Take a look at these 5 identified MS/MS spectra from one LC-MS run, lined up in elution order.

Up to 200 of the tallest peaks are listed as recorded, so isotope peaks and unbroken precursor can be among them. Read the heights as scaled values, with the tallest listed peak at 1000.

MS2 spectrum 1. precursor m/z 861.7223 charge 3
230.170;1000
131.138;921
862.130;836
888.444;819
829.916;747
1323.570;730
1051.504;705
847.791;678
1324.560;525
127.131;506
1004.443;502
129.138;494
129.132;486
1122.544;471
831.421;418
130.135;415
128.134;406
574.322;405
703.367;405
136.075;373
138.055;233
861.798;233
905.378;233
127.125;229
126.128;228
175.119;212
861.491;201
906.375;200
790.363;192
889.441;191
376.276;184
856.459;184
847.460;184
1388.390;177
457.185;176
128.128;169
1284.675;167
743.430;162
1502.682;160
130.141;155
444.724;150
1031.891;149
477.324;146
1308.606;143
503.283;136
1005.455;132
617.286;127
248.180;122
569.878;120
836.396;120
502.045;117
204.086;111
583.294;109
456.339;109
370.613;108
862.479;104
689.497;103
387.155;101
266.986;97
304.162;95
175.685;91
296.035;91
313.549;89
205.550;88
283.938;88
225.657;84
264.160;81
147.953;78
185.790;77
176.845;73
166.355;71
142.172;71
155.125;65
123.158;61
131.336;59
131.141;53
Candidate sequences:
1) (tmt)-C(cam)LAEQGYAHGFDVGC(cam)ASPEER via the M+1 peak: 0.99
Assigned peaks:
m/z 175.119: y1
m/z 304.162: y2
m/z 617.286: y5
m/z 905.378: y8
m/z 1004.443: y9
m/z 1323.570: y12
m/z 503.283: b2
m/z 574.322: b3
m/z 703.367: b4
m/z 831.421: b5
m/z 888.444: b6
m/z 1051.504: b7
m/z 1122.544: b8
m/z 457.185: internal-HGFD
m/z 136.075: immonium Y
m/z 230.170: cleaved tag
m/z 126.128: tag reporter
m/z 127.125: tag reporter
m/z 127.131: tag reporter
m/z 128.128: tag reporter
m/z 128.134: tag reporter
m/z 129.132: tag reporter
m/z 129.138: tag reporter
m/z 130.135: tag reporter
m/z 130.141: tag reporter
m/z 131.138: tag reporter
m/z 131.141: tag reporter
m/z 889.441: b6 13C
m/z 906.375: y8 13C
m/z 1005.455: y9 13C

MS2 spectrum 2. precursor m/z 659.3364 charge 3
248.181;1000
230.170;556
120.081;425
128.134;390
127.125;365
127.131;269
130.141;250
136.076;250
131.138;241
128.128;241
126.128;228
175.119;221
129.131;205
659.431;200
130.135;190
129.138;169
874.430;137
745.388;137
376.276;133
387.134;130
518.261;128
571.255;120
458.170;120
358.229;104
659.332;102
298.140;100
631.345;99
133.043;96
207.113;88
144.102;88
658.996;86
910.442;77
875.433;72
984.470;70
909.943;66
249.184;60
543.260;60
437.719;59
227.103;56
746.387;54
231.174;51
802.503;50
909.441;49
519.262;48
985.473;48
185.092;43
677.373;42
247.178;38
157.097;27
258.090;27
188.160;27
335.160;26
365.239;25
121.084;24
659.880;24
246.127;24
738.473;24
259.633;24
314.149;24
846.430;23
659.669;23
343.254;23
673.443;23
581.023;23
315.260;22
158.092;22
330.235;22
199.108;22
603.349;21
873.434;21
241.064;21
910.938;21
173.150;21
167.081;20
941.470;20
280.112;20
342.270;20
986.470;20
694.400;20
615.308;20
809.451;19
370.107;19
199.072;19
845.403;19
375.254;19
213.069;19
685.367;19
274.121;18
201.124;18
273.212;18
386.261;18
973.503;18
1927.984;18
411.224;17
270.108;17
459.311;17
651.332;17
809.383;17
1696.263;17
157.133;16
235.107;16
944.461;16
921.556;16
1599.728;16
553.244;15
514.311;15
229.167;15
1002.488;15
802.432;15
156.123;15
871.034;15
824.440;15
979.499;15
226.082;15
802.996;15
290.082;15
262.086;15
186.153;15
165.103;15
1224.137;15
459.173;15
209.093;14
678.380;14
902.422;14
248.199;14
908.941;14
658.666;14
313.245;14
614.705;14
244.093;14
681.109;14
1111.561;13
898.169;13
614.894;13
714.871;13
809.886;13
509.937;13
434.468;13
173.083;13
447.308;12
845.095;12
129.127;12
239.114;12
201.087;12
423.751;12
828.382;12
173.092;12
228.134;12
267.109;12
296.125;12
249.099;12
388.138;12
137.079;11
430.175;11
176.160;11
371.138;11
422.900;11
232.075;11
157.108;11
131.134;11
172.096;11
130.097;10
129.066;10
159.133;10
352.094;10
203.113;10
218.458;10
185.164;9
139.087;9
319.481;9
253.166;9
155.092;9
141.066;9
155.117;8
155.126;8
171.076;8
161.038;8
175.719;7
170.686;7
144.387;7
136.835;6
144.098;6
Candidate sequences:
1) (tmt)-QC(cam)LNEVC(cam)FYSLRR via the M+2 peak: 0.99
Assigned peaks:
m/z 175.119: y1
m/z 694.400: y5
m/z 615.308: y9++
m/z 358.229: b1
m/z 518.261: b2
m/z 631.345: b3
m/z 745.388: b4
m/z 874.430: b5
m/z 973.503: b6
m/z 157.108: y1-H2O
m/z 158.092: y1-NH3
m/z 514.311: y4-NH3
m/z 677.373: y5-NH3
m/z 824.440: y6-NH3
m/z 984.470: y7-NH3
m/z 1599.728: y12-NH3
m/z 330.235: a1
m/z 603.349: a3
m/z 846.430: a5
m/z 658.666: parent+++
m/z 120.081: immonium F
m/z 133.043: immonium C(cam)
m/z 136.076: immonium Y
m/z 230.170: cleaved tag
m/z 126.128: tag reporter
m/z 127.125: tag reporter
m/z 127.131: tag reporter
m/z 128.128: tag reporter
m/z 128.134: tag reporter
m/z 129.127: tag reporter
m/z 129.131: tag reporter
m/z 129.138: tag reporter
m/z 130.135: tag reporter
m/z 130.141: tag reporter
m/z 131.134: tag reporter
m/z 131.138: tag reporter
m/z 121.084: immonium F 13C
m/z 137.079: immonium Y 13C
m/z 231.174: cleaved tag 13C
m/z 519.262: b2 13C
m/z 658.996: parent+++ 13C
m/z 659.332: parent+++ 13C2
m/z 659.669: parent+++ 13C3
m/z 678.380: y5-NH3 13C
m/z 746.387: b4 13C
m/z 875.433: b5 13C
m/z 985.473: y7-NH3 13C
m/z 986.470: y7-NH3 13C2

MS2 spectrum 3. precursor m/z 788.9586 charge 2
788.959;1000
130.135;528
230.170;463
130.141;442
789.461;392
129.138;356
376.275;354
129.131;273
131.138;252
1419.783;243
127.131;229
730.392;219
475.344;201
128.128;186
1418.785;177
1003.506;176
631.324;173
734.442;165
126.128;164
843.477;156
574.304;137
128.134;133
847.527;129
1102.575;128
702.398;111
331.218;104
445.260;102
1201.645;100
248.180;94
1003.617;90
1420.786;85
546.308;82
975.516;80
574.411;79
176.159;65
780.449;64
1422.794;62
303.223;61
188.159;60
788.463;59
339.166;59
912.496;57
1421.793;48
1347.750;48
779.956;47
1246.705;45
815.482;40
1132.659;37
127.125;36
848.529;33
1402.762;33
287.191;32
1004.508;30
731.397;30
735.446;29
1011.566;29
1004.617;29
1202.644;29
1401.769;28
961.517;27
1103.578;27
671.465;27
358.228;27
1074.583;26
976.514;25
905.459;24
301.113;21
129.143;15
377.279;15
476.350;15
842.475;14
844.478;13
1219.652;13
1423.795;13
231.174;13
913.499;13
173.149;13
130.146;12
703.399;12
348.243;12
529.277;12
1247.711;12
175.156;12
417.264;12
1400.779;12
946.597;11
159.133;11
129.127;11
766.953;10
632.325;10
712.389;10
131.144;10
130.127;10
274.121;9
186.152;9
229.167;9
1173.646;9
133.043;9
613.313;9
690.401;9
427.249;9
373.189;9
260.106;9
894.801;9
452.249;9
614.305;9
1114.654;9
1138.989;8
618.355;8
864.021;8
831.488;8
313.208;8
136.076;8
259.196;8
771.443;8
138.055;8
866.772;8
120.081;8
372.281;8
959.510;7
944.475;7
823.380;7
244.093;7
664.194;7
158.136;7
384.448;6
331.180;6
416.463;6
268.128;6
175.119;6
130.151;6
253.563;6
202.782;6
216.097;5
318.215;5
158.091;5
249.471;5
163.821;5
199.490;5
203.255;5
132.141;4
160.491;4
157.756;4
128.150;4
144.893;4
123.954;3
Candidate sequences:
1) (tmt)-TNEGVLC(cam)VVK(tmt): 0.99
Assigned peaks:
m/z 376.275: y1
m/z 475.344: y2
m/z 574.411: y3
m/z 734.442: y4
m/z 847.527: y5
m/z 946.597: y6
m/z 1003.617: y7
m/z 1132.659: y8
m/z 1246.705: y9
m/z 331.218: b1
m/z 445.260: b2
m/z 574.304: b3
m/z 631.324: b4
m/z 730.392: b5
m/z 843.477: b6
m/z 1003.506: b7
m/z 1102.575: b8
m/z 1201.645: b9
m/z 1114.654: y8-H2O
m/z 427.249: b2-H2O
m/z 613.313: b4-H2O
m/z 712.389: b5-H2O
m/z 303.223: a1
m/z 417.264: a2
m/z 546.308: a3
m/z 702.398: a5
m/z 815.482: a6
m/z 975.516: a7
m/z 1074.583: a8
m/z 1173.646: a9
m/z 779.956: parent-H2O++
m/z 780.449: parent-NH3++
m/z 788.959: parent++
m/z 216.097: internal-NE-CO
m/z 244.093: internal-NE
m/z 260.106: internal-C(cam)V
m/z 274.121: internal-LC(cam)
m/z 301.113: internal-NEG
m/z 373.189: internal-VLC(cam)
m/z 133.043: immonium C(cam)
m/z 230.170: cleaved tag
m/z 126.128: tag reporter
m/z 127.125: tag reporter
m/z 127.131: tag reporter
m/z 128.128: tag reporter
m/z 128.134: tag reporter
m/z 129.127: tag reporter
m/z 129.131: tag reporter
m/z 129.138: tag reporter
m/z 129.143: tag reporter
m/z 130.127: tag reporter
m/z 130.135: tag reporter
m/z 130.141: tag reporter
m/z 130.146: tag reporter
m/z 131.138: tag reporter
m/z 131.144: tag reporter
m/z 132.141: tag reporter 13C
m/z 231.174: cleaved tag 13C
m/z 377.279: y1 13C
m/z 476.350: y2 13C
m/z 632.325: b4 13C
m/z 703.399: a5 13C
m/z 731.397: b5 13C
m/z 735.446: y4 13C
m/z 789.461: parent++ 13C
m/z 844.478: b6 13C
m/z 848.529: y5 13C
m/z 976.514: a7 13C
m/z 1004.508: b7 13C
m/z 1004.617: y7 13C
m/z 1103.578: b8 13C
m/z 1202.644: b9 13C
m/z 1247.711: y9 13C

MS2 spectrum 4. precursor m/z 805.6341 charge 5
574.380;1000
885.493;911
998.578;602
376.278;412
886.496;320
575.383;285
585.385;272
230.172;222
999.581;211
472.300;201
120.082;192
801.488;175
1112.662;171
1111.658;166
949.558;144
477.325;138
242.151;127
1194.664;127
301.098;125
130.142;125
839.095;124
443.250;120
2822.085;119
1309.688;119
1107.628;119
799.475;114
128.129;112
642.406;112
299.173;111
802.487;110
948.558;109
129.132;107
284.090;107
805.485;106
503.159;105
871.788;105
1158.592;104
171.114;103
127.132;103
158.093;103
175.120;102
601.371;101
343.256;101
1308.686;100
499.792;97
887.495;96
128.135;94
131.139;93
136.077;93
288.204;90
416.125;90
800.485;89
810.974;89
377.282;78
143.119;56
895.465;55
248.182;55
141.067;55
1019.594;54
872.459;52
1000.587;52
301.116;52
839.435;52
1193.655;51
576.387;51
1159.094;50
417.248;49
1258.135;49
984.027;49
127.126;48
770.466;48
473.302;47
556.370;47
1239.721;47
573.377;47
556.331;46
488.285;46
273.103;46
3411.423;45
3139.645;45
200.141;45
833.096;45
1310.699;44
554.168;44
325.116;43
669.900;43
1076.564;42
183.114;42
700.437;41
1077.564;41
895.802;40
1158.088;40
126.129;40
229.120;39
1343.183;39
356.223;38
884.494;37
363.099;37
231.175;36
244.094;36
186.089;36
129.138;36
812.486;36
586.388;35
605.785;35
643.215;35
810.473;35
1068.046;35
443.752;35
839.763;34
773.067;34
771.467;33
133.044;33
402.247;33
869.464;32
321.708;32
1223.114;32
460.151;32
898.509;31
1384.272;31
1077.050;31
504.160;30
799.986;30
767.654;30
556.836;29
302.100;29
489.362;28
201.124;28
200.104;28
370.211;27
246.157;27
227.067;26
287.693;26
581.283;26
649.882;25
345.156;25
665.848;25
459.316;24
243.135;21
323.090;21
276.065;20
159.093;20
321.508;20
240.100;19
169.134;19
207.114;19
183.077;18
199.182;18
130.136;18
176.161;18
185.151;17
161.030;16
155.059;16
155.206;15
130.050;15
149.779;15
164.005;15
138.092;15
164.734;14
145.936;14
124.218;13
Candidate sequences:
1) (tmt)-LEIGQDLIQVAVAQYADTVRPEFYFN(deam)THPTK(tmt) via the M+1 peak: 0.85
Assigned peaks:
m/z 376.278: y1
m/z 477.325: y2
m/z 574.380: y3
m/z 287.693: y3++
m/z 356.223: y4++
m/z 812.486: y5
m/z 984.027: y14++
m/z 1077.050: y16++
m/z 1158.592: y17++
m/z 1258.135: y19++
m/z 839.095: y19+++
m/z 1343.183: y21++
m/z 343.256: b1
m/z 472.300: b2
m/z 585.385: b3
m/z 642.406: b4
m/z 770.466: b5
m/z 885.493: b6
m/z 998.578: b7
m/z 1111.658: b8
m/z 1239.721: b9
m/z 459.316: y2-H2O
m/z 556.370: y3-H2O
m/z 1068.046: y16-H2O++
m/z 143.119: internal-IG-CO
m/z 158.093: internal-GQ-CO
m/z 171.114: internal-IG
m/z 183.114: internal-TV-H2O
m/z 186.089: internal-GQ
m/z 200.104: internal-AQ
m/z 201.124: internal-TV
m/z 229.120: internal-DL
m/z 242.151: internal-IQ
m/z 243.135: internal-EI
m/z 244.094: internal-QD
m/z 299.173: internal-IGQ
m/z 301.116: internal-GQD
m/z 370.211: internal-AVAQ
m/z 120.082: immonium F
m/z 136.077: immonium Y
m/z 230.172: cleaved tag
m/z 126.129: tag reporter
m/z 127.126: tag reporter
m/z 127.132: tag reporter
m/z 128.129: tag reporter
m/z 128.135: tag reporter
m/z 129.132: tag reporter
m/z 129.138: tag reporter
m/z 130.136: tag reporter
m/z 130.142: tag reporter
m/z 131.139: tag reporter
m/z 231.175: cleaved tag 13C
m/z 377.282: y1 13C
m/z 473.302: b2 13C
m/z 575.383: y3 13C
m/z 576.387: y3 13C2
m/z 586.388: b3 13C
m/z 771.467: b5 13C
m/z 839.435: y19+++ 13C
m/z 839.763: y19+++ 13C2
m/z 886.496: b6 13C
m/z 887.495: b6 13C2
m/z 999.581: b7 13C
m/z 1000.587: b7 13C2
m/z 1112.662: b8 13C
m/z 1159.094: y17++ 13C

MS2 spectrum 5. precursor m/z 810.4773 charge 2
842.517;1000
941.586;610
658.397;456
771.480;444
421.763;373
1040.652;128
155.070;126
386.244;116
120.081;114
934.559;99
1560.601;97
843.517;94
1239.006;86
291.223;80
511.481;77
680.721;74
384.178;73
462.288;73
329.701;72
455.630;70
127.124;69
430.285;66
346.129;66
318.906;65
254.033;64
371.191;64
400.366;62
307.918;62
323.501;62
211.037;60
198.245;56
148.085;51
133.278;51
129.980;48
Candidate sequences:
1) (tmt)-TVLDLAVVLFETA: 0.99
Assigned peaks:
m/z 430.285: b2
m/z 658.397: b4
m/z 771.480: b5
m/z 842.517: b6
m/z 941.586: b7
m/z 1040.652: b8
m/z 120.081: immonium F
m/z 127.124: tag reporter
m/z 843.517: b6 13C

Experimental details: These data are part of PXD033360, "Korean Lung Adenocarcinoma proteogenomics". Material from Homo sapiens was analysed. Sample conditions: material: lung tissue; clinical group: never-smoker lung adenocarcinoma without EGFR or ALK alteration; extract: tryptic peptides, high-pH reversed-phase fraction, global proteome; fraction: 23. The protease used was trypsin. Precursors were fragmented using HCD; instrument: Q Exactive.